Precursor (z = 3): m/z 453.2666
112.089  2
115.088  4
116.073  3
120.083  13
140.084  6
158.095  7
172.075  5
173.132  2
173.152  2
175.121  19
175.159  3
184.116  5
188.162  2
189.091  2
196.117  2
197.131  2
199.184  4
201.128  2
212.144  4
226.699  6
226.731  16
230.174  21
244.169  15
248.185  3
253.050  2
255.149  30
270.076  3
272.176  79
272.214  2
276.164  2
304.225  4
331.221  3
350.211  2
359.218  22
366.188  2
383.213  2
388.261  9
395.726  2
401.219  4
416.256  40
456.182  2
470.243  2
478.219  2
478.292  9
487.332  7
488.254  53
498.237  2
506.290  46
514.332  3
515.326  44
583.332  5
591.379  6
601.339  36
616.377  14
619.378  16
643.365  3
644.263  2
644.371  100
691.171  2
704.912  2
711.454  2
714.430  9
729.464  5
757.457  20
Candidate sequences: {"(tmt)-WVEILSEPR": "confident"}
Modifications: a TMT 6/10/11-plex tag on the N-terminus
Matched intensity: 68%
Marked peaks:
y1	175.12
y2	272.18
y3	401.22
y4	488.25
y5	601.34
y6	714.43
b1	416.26
b2	515.33
b3	644.37
b4	757.46
y1-NH3	158.10
y2-NH3	255.15
y3-H2O	383.21
y4-H2O	470.24
y5-H2O	583.33
a1	388.26
a2	487.33
a3	616.38
a4	729.46
internal LS-CO	173.13
internal LS	201.13
R-NH3 immonium	112.09
tag ion	230.17

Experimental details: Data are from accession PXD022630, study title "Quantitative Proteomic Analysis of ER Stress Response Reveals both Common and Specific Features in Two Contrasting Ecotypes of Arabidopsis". Source organism: Arabidopsis thaliana. Sample conditions: material: whole seedlings. Digestion of the proteins employed trypsin. Instrument and fragmentation method: Q Exactive, HCD.